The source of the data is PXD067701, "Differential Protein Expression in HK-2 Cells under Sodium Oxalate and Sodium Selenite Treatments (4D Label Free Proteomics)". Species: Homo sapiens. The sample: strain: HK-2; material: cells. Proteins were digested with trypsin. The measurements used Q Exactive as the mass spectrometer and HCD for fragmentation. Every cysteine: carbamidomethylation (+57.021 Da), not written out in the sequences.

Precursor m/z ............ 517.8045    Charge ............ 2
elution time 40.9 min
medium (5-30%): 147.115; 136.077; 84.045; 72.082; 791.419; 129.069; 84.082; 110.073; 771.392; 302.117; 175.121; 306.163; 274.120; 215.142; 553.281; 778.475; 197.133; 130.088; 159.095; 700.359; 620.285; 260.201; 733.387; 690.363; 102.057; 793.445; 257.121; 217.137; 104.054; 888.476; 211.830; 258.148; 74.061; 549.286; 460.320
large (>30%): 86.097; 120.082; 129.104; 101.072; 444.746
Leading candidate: AGQYEILLK
Conf.: very low
Measured neutral mass: 1033.594 Da
Fragment annotation:
- immonium E-H2O, 84.05
- immonium K-NH3, 84.08
- immonium L/I, 86.10
- a2, 101.07
- immonium E, 102.06
- y1-H2O, 129.10
- y1-NH3, 130.09
- immonium Y, 136.08
- y1, 147.12
- b3, 257.12
- y2, 260.20
- y6, 778.48
- b8, 888.48